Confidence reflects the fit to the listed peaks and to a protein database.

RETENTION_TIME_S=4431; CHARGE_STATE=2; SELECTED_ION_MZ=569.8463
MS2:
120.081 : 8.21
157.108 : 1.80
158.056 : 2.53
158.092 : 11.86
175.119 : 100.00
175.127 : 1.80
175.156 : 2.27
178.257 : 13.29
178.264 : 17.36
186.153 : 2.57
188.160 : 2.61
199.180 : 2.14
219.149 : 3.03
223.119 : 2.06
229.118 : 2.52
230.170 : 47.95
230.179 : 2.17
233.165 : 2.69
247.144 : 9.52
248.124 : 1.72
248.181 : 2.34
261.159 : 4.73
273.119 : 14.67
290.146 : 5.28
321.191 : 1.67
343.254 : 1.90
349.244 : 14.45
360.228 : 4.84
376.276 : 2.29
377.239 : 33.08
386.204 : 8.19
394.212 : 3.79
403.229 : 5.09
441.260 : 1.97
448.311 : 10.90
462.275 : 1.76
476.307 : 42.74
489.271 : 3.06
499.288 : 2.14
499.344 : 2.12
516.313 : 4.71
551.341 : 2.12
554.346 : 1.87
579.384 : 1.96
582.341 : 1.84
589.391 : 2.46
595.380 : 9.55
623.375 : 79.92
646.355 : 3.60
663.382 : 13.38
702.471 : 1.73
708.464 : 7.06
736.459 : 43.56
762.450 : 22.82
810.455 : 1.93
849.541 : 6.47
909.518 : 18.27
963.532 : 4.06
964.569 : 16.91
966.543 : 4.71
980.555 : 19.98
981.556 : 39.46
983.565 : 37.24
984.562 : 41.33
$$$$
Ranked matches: {"[+229.1629]-FVFLLDR": "almost certain"}
Modifications: a TMT 6/10/11-plex tag on the N-terminus; Monoisotopic mass: 1137.6749 Da; Mass error: +2.7 ppm; Bond coverage: 6 of 6; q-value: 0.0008; Precursor neutral mass: 1137.678 Da
Assigned peaks: {"175.119": "y1", "290.146": "y2", "403.229": "y3", "516.313": "y4", "663.382": "y5", "762.450": "y6", "377.239": "b1", "476.307": "b2", "623.375": "b3", "736.459": "b4", "849.541": "b5", "964.569": "b6", "157.108": "y1-H2O", "158.092": "y1-NH3", "273.119": "y2-NH3", "386.204": "y3-NH3", "499.288": "y4-NH3", "646.355": "y5-NH3", "349.244": "a1", "448.311": "a2", "595.380": "a3", "708.464": "a4", "219.149": "int(VF-CO)", "229.118": "int(LD)", "233.165": "int(FL-CO)", "247.144": "int(VF)", "261.159": "int(FL)", "360.228": "int(VFL)", "489.271": "int(FLLD)", "120.081": "Imm-F", "230.170": "whole tag"}

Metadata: The specimen is from Cricetulus griseus. Experimental condition: tmt channels: CHO-K1-IgG cells, CHL-YN-IgG cells, lung tissue (triplicates); fraction: 23. Digestion enzyme: trypsin. Setup: Orbitrap Fusion Lumos, HCD.